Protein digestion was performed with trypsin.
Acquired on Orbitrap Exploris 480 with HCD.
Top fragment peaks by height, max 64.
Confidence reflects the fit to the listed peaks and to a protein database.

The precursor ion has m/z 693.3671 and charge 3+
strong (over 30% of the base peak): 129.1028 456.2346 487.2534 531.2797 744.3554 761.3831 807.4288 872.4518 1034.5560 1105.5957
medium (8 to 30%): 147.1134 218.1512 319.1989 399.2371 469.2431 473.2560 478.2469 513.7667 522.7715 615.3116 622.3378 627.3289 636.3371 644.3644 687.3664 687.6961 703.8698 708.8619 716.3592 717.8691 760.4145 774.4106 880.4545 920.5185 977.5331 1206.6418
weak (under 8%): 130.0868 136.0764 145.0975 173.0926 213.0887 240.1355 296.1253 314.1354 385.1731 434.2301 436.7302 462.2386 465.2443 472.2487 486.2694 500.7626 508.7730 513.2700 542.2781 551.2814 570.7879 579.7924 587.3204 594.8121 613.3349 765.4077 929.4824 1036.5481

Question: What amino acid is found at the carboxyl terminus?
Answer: Lysine, written K.

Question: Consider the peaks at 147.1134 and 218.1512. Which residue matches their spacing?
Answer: Delta = 71.0378; match: alanine (A) (residue mass 71.0371).

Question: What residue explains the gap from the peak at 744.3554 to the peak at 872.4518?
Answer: Spacing 128.0964 -> lysine (K), residue mass 128.0950.

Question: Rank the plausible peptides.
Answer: RLESEEKTAGGLYIPDTAK
How sure: near certain, 99%

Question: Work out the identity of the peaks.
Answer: y5 531.28, b6 744.36, y10 1034.56, b7 872.45, y7 807.43, y1-H2O 129.10, b8 2+ 487.25, y11 1105.60, b5 615.31, y3 319.20, b9 2+ 522.77, y6 644.36, b8-H2O 2+ 478.25, prec-NH3 3+ 687.70, b13 2+ 717.87, b14 2+ 774.41, y9 977.53, y1 147.11, prec-H2O 3+ 687.37, y12 1206.64, b12 2+ 636.34, b9-H2O 2+ 513.77, b16 2+ 880.45, y8 920.52, y2 218.15, a6 716.36, b3 399.24, b13-H2O 2+ 708.86, b4-NH3 469.24, y10-H2O 2+ 508.77, b10 2+ 551.28, internal PDT 314.14, y5-H2O 513.27, y1-NH3 130.09, internal TA-CO 145.10, internal TA 173.09, b14-H2O 2+ 765.41, internal PDT-H2O 296.13, internal PD 213.09, b7 2+ 436.73, immonium Y 136.08, internal PDTA 385.17, b11 2+ 579.79, b4 486.27, b11-H2O 2+ 570.79, y4 434.23, b10-H2O 2+ 542.28, a5 587.32

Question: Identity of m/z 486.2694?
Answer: The annotation at m/z 486.2694 is b4, which stands for the first 4 residues (RLES), charge 1+.